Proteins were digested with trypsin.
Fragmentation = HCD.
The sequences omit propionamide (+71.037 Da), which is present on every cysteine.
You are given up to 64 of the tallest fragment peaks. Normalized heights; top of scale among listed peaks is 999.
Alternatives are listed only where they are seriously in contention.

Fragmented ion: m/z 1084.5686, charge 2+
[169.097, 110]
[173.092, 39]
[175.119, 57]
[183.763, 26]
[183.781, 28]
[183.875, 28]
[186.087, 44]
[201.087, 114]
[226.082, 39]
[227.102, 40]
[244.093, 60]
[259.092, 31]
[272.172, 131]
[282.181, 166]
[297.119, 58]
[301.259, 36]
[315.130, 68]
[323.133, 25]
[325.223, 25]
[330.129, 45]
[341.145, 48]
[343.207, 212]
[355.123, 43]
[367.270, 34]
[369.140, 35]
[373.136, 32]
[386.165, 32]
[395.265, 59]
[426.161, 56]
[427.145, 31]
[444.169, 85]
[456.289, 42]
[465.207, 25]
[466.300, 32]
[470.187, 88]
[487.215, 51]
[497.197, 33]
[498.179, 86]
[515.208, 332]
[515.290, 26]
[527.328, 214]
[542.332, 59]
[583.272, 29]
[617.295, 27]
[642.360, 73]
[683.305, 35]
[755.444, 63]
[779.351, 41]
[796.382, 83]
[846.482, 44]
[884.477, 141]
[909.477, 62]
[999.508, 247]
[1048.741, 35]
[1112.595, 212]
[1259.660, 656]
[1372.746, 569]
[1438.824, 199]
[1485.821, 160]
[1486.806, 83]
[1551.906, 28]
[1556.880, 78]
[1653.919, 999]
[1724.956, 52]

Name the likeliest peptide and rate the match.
{"AEENAPAIIFIDEIDAIAPR": "very strong, 99%"}

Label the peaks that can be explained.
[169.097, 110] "AP internal"
[173.092, 39] "a2"
[175.119, 57] "y1"
[183.763, 26] "?"
[183.781, 28] "?"
[183.875, 28] "?"
[186.087, 44] "NA internal"
[201.087, 114] "b2"
[226.082, 39] "EN-H2O internal"
[227.102, 40] "?"
[244.093, 60] "EN internal"
[259.092, 31] "EE internal"
[272.172, 131] "y2"
[282.181, 166] "PAI internal"
[297.119, 58] "ENA-H2O internal"
[301.259, 36] "?"
[315.130, 68] "ENA internal"
[323.133, 25] "?"
[325.223, 25] "?"
[330.129, 45] "b3"
[341.145, 48] "?"
[343.207, 212] "y3"
[355.123, 43] "EEN-H2O internal"
[367.270, 34] "?"
[369.140, 35] "?"
[373.136, 32] "EEN internal"
[386.165, 32] "?"
[395.265, 59] "PAII internal"
[426.161, 56] "b4-H2O"
[427.145, 31] "b4-NH3"
[444.169, 85] "b4"
[456.289, 42] "y4"
[465.207, 25] "?"
[466.300, 32] "?"
[470.187, 88] "?"
[487.215, 51] "a5"
[497.197, 33] "b5-H2O"
[498.179, 86] "b5-NH3"
[515.208, 332] "b5"
[515.290, 26] "?"
[527.328, 214] "y5"
[542.332, 59] "PAIIF internal"
[583.272, 29] "?"
[617.295, 27] "?"
[642.360, 73] "y6"
[683.305, 35] "b7"
[755.444, 63] "y7"
[779.351, 41] "b8-NH3"
[796.382, 83] "b8"
[846.482, 44] "?"
[884.477, 141] "y8"
[909.477, 62] "b9"
[999.508, 247] "y9"
[1048.741, 35] "?"
[1112.595, 212] "y10"
[1259.660, 656] "y11"
[1372.746, 569] "y12"
[1438.824, 199] "?"
[1485.821, 160] "y13"
[1486.806, 83] "?"
[1551.906, 28] "?"
[1556.880, 78] "y14"
[1653.919, 999] "y15"
[1724.956, 52] "y16"

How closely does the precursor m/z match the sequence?
Against the calculated m/z of 1084.5653, the error is +3.0 ppm.

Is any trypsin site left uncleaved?
No missed sites.

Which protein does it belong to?
Vesicle-fusing ATPase (PANT1444_LOCUS8163, A0A7S0HIC7, Phaeocystis antarctica), residues 41 to 60.